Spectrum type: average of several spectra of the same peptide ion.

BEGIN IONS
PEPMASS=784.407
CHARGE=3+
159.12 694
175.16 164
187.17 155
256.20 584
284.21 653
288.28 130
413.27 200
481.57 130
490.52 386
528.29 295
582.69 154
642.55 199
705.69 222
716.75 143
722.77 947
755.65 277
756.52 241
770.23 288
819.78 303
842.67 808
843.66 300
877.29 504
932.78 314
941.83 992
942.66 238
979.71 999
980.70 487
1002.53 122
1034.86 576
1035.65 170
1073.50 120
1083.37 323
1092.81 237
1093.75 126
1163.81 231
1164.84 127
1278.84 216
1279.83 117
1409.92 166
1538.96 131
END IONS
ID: SVPWEDVEMDAIHSLQLILR [near certain, 99%]
Calculated mass: 2350.1991 Da
Backbone bonds with an ion: 16 of 19
Assignments: 175.16 = y1, 288.28 = y2, 642.55 = y5, 755.65 = y6, 842.67 = y7, 979.71 = y8, 490.52 = y8++, 1092.81 = y9, 1163.81 = y10, 582.69 = y10++, 1278.84 = y11, 1409.92 = y12, 705.69 = y12++, 1538.96 = y13, 770.23 = y13++, 819.78 = y14++, 877.29 = y15++, 941.83 = y16++, 1034.86 = y17++, 1083.37 = y18++, 722.77 = y18+++, 187.17 = b2, 284.21 = b3, 1073.50 = b9, 932.78 = y16-H2O++, 256.20 = a3, 716.75 = y18-H2O+++ or y18-NH3+++, 159.12 = imm W, 843.66 = y7 M+1, 980.70 = y8 M+1, 1093.75 = y9 M+1, 1164.84 = y10 M+1, 1279.83 = y11 M+1

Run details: Source organism: Zea mays. Fragmentation by HCD. Fragments were measured at unit resolution, so match them within 0.5 m/z.